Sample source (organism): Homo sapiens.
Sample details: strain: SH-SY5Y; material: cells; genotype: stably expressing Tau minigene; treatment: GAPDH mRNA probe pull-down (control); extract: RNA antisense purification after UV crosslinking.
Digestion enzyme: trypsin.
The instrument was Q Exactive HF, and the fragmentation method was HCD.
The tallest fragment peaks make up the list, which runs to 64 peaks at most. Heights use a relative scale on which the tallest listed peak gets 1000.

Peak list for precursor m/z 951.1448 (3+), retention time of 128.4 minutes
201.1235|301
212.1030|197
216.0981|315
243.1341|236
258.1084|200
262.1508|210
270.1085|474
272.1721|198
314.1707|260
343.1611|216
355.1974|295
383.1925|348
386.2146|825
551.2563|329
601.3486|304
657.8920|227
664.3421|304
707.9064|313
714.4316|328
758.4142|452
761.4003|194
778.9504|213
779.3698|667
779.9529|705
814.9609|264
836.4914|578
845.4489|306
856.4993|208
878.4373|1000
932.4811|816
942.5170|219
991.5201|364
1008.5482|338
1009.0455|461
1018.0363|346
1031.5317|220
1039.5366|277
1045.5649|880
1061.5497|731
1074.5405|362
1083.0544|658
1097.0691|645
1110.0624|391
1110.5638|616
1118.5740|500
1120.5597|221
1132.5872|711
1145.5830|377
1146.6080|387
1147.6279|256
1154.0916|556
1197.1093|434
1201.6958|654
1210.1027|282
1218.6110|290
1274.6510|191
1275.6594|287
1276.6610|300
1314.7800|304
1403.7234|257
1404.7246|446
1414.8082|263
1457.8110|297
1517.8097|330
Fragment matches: 272.1721 y2 +PR | 386.2146 y3 +N | 761.4003 y6 +FID | 778.9504 y12 2+ | 1039.5366 y17 2+ | 1083.0544 y18 2+ +S | 1118.5740 y19 2+ +A | 1154.0916 y20 2+ +A | 1218.6110 y21 2+ +E | 201.1235 b2 +LS | 1074.5405 y18-NH3 2+ | 1110.0624 y19-NH3 2+ | 1145.5830 y20-NH3 2+ | 1210.1027 y21-NH3 2+ | 343.1611 int IDN | 1110.5638 y19-NH3 2+ M+1
Ranking:
1. LSSQEAASSFGDDRLLIEK(carb)FIDNPR, fairly high
Calculated mass: 2850.4148 Da
Precursor mass error: -0.8 ppm
Matched intensity: 25%
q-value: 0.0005
Protein match: Propionyl-CoA carboxylase alpha chain, mitochondrial (PCCA, P05165)
Residues: 244-268
Organism: Homo sapiens
Residues the ladder does not order: L1-S2, S3-Q4, S9-D13, R14-K19, F20-D22, P24-R25